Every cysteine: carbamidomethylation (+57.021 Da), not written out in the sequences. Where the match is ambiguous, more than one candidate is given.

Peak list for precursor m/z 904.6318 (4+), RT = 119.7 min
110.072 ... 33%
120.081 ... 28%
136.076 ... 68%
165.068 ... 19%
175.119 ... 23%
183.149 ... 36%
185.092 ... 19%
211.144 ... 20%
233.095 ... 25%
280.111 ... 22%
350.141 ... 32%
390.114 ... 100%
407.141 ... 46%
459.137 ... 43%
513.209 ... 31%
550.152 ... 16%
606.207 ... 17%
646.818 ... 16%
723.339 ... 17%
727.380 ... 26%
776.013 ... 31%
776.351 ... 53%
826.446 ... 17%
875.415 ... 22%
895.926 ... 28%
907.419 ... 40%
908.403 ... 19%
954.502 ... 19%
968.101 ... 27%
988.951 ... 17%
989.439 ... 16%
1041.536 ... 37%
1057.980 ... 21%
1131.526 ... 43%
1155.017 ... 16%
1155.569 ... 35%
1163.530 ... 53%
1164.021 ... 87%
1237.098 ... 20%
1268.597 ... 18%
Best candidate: EMM(ox)CFSDYPIPDHYPNYM(ox)HNSQVLEYFR
Certainty: weak, 55%
Alternative assignments: EM(ox)MCFSDYPIPDHYPNYM(ox)HNSQVLEYFR [very weak, 35%]
Protein: Flavin-containing monooxygenase 5 (Fmo5, P97872)
Protein positions: 66-93
Species: Mus musculus
Observed mass: 3614.498 Da
Fragment ions, taking the likeliest candidate: 110.072 (immonium H) | 120.081 (immonium F) | 136.076 (immonium Y) | 175.119 (y1) | 183.149 (int PI-CO) | 211.144 (int PI) | 233.095 (a2) | 390.114 (b3-H2O) | 513.209 (int PDHY) | 550.152 (b4-H2O) | 646.818 (y10 2+) | 727.380 (y5) | 776.013 (y18 3+) | 776.351 (y18 3+ isotope) | 826.446 (y6) | 875.415 (y14-CH4SO 2+) | 907.419 (y14 2+) | 954.502 (y7) | 988.951 (y15 2+) | 1041.536 (y8) | 1131.526 (y18-CH4SO 2+) | 1155.017 (y18-NH3 2+) | 1155.569 (y9) | 1163.530 (y18 2+) | 1268.597 (y20 2+)

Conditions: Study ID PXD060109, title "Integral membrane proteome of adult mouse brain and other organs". Derived from Mus musculus. Recorded for this sample: genotype: wild type; material: bladder; extract: integral membrane fraction (carbonate-extracted); time: adult. Protease: trypsin.